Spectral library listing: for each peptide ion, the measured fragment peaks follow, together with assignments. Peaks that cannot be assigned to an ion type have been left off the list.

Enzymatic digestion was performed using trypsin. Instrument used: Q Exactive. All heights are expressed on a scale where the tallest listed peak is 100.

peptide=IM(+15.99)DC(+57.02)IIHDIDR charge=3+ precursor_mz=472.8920
158.092	7	y1-NH3
175.119	68	y1
197.128	8	b2-CH4SO
366.178	7	IHD internal
403.230	40	y3
518.256	51	y4
655.313	100	y5
768.401	59	y6
881.488	7	y7
How sure: secure, 99%

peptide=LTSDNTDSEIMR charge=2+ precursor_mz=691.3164
158.092	9	y1-NH3
171.076	10	TS-H2O internal
175.119	52	y1
187.144	45	a2
189.088	5	TS internal
197.129	17	b2-H2O
203.066	7	SD internal
215.139	20	b2
217.082	10	TD internal
306.159	22	y2
419.243	31	y3
635.315	100	y5
750.339	60	y6
851.391	60	y7
948.405	14	y8-NH3
965.435	43	y8
1080.474	42	y9
1167.502	79	y10
How sure: secure, 99%